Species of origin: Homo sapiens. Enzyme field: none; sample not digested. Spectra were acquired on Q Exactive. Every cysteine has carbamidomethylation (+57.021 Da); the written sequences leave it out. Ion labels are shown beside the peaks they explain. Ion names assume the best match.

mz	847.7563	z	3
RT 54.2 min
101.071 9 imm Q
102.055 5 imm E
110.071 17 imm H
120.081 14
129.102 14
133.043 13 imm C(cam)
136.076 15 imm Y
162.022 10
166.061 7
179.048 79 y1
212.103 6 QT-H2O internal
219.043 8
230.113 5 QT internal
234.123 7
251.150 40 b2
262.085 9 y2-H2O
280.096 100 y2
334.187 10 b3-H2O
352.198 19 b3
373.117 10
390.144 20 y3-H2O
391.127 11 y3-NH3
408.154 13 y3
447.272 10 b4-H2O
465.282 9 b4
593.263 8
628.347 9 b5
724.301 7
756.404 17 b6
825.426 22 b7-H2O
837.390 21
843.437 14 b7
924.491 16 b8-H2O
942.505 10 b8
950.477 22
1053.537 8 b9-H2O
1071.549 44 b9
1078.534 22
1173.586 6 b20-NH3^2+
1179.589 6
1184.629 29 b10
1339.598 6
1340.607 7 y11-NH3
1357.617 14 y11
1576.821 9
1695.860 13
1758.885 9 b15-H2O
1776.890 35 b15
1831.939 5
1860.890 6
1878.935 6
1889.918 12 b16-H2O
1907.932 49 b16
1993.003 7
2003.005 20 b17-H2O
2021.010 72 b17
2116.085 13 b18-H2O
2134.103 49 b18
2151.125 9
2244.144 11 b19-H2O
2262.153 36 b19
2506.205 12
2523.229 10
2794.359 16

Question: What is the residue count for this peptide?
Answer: It has 21 residues.

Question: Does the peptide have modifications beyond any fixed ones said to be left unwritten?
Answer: No.

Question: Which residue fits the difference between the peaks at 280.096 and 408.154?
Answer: The residue mass of glutamine (Q) is 128.059, which matches the gap of 128.058.

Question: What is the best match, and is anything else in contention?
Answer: LHTIYQSVELPETHQMLLQTC - almost certain, 99%

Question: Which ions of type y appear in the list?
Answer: y1, y2, y3 and y11.

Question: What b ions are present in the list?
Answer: b2, b3, b4, b5, b6, b7, b8, b9, b10, b15, b16, b17, b18 and b19.

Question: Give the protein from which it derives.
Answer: Short-chain specific acyl-CoA dehydrogenase, mitochondrial (ACADS, P16219), residues 25 to 45.